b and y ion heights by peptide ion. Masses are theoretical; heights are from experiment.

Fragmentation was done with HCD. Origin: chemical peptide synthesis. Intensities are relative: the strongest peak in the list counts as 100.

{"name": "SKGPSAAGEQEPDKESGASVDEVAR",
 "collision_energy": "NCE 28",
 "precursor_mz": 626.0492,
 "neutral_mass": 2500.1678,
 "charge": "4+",
 "mz_array": [175.119, 216.134, 237.637, 246.156, 273.156, 295.151, 300.161, 328.672, 344.685, 345.224, 370.208, 388.201, 393.193, 423.719, 457.222, 474.267, 487.239, 495.746, 504.571, 521.744, 528.278, 533.581, 552.588, 560.267, 570.270, 572.939, 576.267, 589.294, 599.315, 605.278, 624.315, 656.336, 676.643, 681.828, 682.319, 688.362, 691.831, 730.355, 756.352, 762.688, 775.394, 785.379, 794.876, 799.868, 828.379, 846.432, 858.905, 863.898, 903.453, 907.414, 913.437, 923.427, 951.937, 956.948, 987.456, 990.485, 1014.461, 1042.480, 1078.983, 1119.528, 1254.560],
 "intensity_array": [4, 7, 1, 9, 1, 5, 1, 1, 8, 18, 1, 4, 3, 1, 7, 25, 5, 1, 1, 13, 5, 1, 1, 1, 2, 1, 1, 100, 8, 3, 2, 3, 1, 1, 1, 15, 1, 30, 3, 1, 13, 8, 4, 3, 12, 1, 2, 15, 2, 19, 5, 1, 1, 2, 1, 1, 2, 7, 1, 1, 1],
 "label": ["y1", "b2", "y4(2+)", "y2", "b3", "y5(2+)", "b7(2+)", "b8(2+)", "y6(2+)", "y3", "b4", "y7(2+)", "b9(2+)", "y8(2+)", "b10(2+)", "y4", "y14(3+)", "y10(2+)", "b15(3+)", "b11(2+)", "b6", "b16(3+)", "b17(3+)", "y11(2+)", "b12(2+)", "y16(3+)", "b18(3+)", "y5", "b7", "b19(3+)", "y12(2+)", "b8", "b21(3+)", "y13(2+)", "y20(3+)", "y6", "b14(2+)", "y14(2+)", "b15(2+)", "y23(3+)", "y7", "b9", "y15(2+)", "b16(2+)", "b17(2+)", "y8", "y16(2+)", "b18(2+)", "y9", "b19(2+)", "b10", "y17(2+)", "y18(2+)", "b20(2+)", "y19(2+)", "y10", "b21(2+)", "b11", "b22(2+)", "y11", "b13"]}

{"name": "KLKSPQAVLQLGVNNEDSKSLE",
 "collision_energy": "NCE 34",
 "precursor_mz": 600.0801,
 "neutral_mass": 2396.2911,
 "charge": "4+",
 "mz_array": [148.060, 242.186, 261.145, 341.716, 348.177, 365.229, 370.281, 377.235, 421.931, 426.769, 457.313, 461.212, 476.271, 483.311, 547.340, 563.304, 603.882, 632.393, 678.330, 681.927, 682.425, 738.948, 753.462, 807.373, 852.530, 921.416, 965.614, 1035.459, 1093.673],
 "intensity_array": [78, 12, 11, 4, 4, 9, 7, 14, 3, 50, 8, 3, 16, 49, 100, 33, 12, 36, 46, 6, 17, 4, 18, 20, 30, 14, 16, 14, 9],
 "label": ["y1", "b2", "y2", "b6(2+)", "y3", "b10(3+)", "b3", "b7(2+)", "b12(3+)", "b8(2+)", "b4", "y8(2+)", "y4", "b9(2+)", "b10(2+)", "y5", "b11(2+)", "b12(2+)", "y6", "b13(2+)", "b6", "b14(2+)", "b7", "y7", "b8", "y8", "b9", "y9", "b10"]}

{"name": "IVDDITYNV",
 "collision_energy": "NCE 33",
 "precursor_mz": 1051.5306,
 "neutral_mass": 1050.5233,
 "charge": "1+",
 "mz_array": [213.160, 232.129, 328.187, 443.214, 556.298],
 "intensity_array": [56, 20, 20, 100, 10],
 "label": ["b2", "y2", "b3", "b4", "b5"]}

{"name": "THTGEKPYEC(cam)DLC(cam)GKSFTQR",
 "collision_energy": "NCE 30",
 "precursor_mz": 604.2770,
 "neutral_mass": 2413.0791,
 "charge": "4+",
 "mz_array": [239.114, 340.162, 383.714, 404.225, 492.240, 522.243, 526.226, 548.782, 551.294, 587.596, 606.296, 630.294, 638.326, 654.321, 659.772, 686.311, 692.316, 716.314, 725.998, 750.832, 823.442, 832.364, 880.890, 983.473],
 "intensity_array": [92, 12, 5, 9, 9, 5, 10, 28, 14, 23, 6, 15, 51, 7, 17, 15, 24, 8, 100, 15, 17, 18, 57, 9],
 "label": ["b2", "b3", "y6(2+)", "y3", "y8(2+)", "b9(2+)", "b5", "y9(2+)", "y4", "y14(3+)", "y10(2+)", "y15(3+)", "y5", "b6", "b11(2+)", "y11(2+)", "y17(3+)", "b12(2+)", "y18(3+)", "y12(2+)", "y7", "y13(2+)", "y14(2+)", "y8"]}